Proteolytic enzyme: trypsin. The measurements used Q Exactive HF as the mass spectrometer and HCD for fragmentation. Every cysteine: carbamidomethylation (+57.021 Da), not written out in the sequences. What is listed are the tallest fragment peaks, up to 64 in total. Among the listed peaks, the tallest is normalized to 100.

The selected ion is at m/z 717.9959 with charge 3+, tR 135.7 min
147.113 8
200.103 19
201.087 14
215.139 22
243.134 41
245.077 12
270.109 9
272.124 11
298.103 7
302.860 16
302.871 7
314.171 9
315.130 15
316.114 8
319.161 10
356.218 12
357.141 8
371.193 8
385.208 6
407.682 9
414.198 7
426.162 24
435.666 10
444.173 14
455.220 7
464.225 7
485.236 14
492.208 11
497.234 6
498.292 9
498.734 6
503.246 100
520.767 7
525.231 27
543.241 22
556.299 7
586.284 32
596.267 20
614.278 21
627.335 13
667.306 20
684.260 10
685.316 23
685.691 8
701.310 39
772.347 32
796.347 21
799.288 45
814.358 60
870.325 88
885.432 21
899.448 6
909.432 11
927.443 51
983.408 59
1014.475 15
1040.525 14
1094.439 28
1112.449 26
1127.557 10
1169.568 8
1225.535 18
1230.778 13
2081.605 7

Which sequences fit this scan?
* EDAQVAAEILEIADT(ph)PSGDK (98%)

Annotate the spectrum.
147.113,y1
200.103,internal-AQ
201.087,internal-AE
215.139,internal-EI-CO
243.134,internal-EI
245.077,b2
272.124,internal-AAE
298.103,b3-H2O
314.171,internal-AEI
315.130,internal-DAQ
316.114,b3
319.161,y3
356.218,internal-EIL
357.141,internal-PSGD
371.193,internal-VAAE
385.208,internal-AAEI
414.198,internal-DAQV
426.162,b4-H2O
435.666,y8++
444.173,b4
485.236,y5-H2O
492.208,y9++
503.246,y5
525.231,b5-H2O
543.241,b5
586.284,y6-H3PO4
596.267,b6-H2O
614.278,b6
667.306,b7-H2O
684.260,y6
685.316,b7
701.310,y7-H3PO4
772.347,y8-H3PO4
796.347,b8-H2O
799.288,y7
814.358,b8
870.325,y8
885.432,y9-H3PO4
899.448,a9
909.432,b9-H2O
927.443,b9
983.408,y9
1014.475,y10-H3PO4
1040.525,b10
1094.439,y10-H2O
1112.449,y10
1127.557,y11-H3PO4
1169.568,b11
1225.535,y11

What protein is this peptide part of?
Annexin A6 (ANXA6, P08133), residues 521 to 540.

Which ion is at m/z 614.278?
Identity of m/z 614.278: b6 - the first 6 residues (EDAQVA), charge 1+.

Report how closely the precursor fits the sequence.
The m/z should be 717.9946 in theory, so the error is +1.8 ppm.

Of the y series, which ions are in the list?
y1, y3, y5, y6, y7, y8, y9, y10 and y11.